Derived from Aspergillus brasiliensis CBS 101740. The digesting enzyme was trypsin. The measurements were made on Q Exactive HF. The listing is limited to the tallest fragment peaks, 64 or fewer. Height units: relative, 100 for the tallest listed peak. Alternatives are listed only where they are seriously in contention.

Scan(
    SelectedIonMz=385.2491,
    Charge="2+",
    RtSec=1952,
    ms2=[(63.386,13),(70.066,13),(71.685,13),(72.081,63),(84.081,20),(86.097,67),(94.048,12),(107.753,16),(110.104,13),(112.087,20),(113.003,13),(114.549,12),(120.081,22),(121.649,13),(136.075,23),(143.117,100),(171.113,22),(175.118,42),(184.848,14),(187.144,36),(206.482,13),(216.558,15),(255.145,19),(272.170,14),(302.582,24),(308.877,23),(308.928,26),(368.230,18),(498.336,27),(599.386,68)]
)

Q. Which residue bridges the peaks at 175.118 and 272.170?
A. The interval measures 97.052 and matches proline (P), residue mass 97.053.

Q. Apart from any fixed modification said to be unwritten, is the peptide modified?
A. Modifications to report: none.

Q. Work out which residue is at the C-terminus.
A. Arginine, i.e. R.

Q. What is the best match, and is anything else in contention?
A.
1. AVTILPR (strong)

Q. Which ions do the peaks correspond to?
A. 143.12 (a2), 599.39 (y5), 86.10 (imm L/I), 72.08 (imm V), 175.12 (y1), 498.34 (b5), 171.11 (b2), 112.09 (imm R-17), 255.15 (y2-17), 368.23 (y3-17), 272.17 (y2), 70.07 (imm P)